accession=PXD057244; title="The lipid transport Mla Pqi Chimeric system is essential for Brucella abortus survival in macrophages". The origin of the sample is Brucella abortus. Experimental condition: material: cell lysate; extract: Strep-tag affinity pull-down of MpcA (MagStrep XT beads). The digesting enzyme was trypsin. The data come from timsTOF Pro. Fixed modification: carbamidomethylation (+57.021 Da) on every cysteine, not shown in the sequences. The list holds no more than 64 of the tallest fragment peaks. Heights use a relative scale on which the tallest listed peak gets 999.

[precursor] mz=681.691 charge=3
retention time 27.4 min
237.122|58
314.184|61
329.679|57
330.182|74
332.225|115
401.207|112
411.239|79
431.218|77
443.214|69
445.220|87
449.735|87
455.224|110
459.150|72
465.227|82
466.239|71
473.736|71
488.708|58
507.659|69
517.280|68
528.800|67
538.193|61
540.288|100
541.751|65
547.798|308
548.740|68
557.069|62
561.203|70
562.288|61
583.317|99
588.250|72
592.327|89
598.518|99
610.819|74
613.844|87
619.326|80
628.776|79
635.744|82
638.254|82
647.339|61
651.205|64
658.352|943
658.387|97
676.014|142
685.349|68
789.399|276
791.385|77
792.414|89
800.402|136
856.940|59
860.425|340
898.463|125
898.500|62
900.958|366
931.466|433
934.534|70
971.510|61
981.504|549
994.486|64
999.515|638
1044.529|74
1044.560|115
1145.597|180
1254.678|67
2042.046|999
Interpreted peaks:
* 314.184 = b3+
* 329.679 = y6++
* 332.225 = y3+
* 443.214 = internal AEEI
* 449.735 = b8++
* 455.224 = internal PNDK
* 466.239 = y9++
* 547.798 = b10-H2O++
* 583.317 = b11-H2O++
* 592.327 = b11++
* 619.326 = b12-NH3++
* 658.352 = y6+
* 676.014 = parent-NH3+++
* 685.349 = b6+
* 789.399 = y7+
* 792.414 = y15-NH3++
* 856.940 = y16-NH3++
* 860.425 = y8+
* 898.463 = b8+
* 900.958 = y17++
* 931.466 = y9+
* 971.510 = a9+
* 981.504 = b9-H2O+
* 999.515 = b9+
* 1044.560 = y10+
* 1145.597 = y11+
* 1254.678 = b12+
Proposed sequence: NKAEEINVTIAAMPNDKGK - confident
Monoisotopic mass: 2042.0466 Da
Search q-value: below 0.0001
Protein: Probable periplasmic serine endoprotease DegP-like (htrA, P0C114)
Protein's organism: Brucella abortus
Residues the ladder does not order: N1-K2, E4-I6, N7-V8, P14-D16, K17-K19